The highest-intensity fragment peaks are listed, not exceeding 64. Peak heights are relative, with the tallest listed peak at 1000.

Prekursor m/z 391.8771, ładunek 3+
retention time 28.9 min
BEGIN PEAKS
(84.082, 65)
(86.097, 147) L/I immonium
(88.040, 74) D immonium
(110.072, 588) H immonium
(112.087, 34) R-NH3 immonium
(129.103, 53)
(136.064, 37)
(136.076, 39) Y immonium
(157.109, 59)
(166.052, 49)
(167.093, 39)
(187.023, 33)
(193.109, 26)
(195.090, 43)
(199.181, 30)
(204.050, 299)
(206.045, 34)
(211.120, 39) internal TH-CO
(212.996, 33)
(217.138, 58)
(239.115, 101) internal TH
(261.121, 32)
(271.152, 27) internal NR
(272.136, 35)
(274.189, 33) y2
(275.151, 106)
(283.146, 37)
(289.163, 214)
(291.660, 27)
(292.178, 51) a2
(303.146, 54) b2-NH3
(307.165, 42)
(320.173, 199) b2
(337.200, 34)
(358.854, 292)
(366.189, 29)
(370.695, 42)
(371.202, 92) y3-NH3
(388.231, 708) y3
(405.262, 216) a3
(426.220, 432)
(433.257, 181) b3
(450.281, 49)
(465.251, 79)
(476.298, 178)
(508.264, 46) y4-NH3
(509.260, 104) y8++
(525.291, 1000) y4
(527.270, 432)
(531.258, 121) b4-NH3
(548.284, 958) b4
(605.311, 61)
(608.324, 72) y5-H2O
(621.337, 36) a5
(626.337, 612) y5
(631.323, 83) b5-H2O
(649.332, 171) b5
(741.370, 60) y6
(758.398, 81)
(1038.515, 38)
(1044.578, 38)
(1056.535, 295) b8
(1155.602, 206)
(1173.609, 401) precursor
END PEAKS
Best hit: RYIDTHNRV
How sure: near certain, 99%
Modifications: none
Monoisotopic mass: 1172.6051 Da
Precursor mass error: +3.8 ppm
Explained intensity: 66%
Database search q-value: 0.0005
From protein: Serine/threonine-protein kinase PLK2 (PLK2, Q9NYY3)
Protein positions: 380-388
Neutral mass: 1172.609 Da

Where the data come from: Organism(s): Homo sapiens. Recorded for this sample: extract: MHC class I immunoprecipitated peptides. These peptides were analyzed without prior protease digestion. Mass spectrometer used: orbitrap.